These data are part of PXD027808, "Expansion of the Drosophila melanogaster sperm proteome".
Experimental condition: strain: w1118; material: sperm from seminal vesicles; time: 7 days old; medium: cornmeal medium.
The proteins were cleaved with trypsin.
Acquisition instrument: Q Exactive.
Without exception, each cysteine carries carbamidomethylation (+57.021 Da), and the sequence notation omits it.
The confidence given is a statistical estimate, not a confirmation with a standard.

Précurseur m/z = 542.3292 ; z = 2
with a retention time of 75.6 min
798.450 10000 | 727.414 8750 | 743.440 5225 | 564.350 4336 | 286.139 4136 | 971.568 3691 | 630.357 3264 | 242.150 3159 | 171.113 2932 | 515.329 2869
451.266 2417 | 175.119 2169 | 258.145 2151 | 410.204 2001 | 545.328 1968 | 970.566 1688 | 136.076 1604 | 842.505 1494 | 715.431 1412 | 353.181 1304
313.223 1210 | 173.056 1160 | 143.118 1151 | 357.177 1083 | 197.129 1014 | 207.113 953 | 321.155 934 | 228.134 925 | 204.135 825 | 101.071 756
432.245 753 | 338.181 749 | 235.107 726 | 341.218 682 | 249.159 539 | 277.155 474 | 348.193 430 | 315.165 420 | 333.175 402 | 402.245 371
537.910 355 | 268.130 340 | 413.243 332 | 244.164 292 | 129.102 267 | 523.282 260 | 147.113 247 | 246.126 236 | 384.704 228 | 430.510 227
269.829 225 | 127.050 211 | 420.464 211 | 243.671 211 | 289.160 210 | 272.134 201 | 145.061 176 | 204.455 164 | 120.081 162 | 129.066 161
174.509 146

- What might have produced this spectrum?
  IGAVLDLLNR
Confidence: confident, 99%

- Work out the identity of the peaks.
  175.12 → y1
289.16 → y2
402.25 → y3
515.33 → y4
630.36 → y5
743.44 → y6
842.51 → y7
970.57 → y9
171.11 → b2
242.15 → b3
341.22 → b4
272.13 → y2-NH3
413.24 → y7-NH3 2+
143.12 → a2
313.22 → a4
228.13 → internal GAV
Probably co-isolated: DGLAYILYR, 2+, precursor 542.29. Ions: b2 173.06, b3 286.14, y2 338.18, b4 357.18, y3 451.27, y4 564.35, y5 727.41, y6 798.45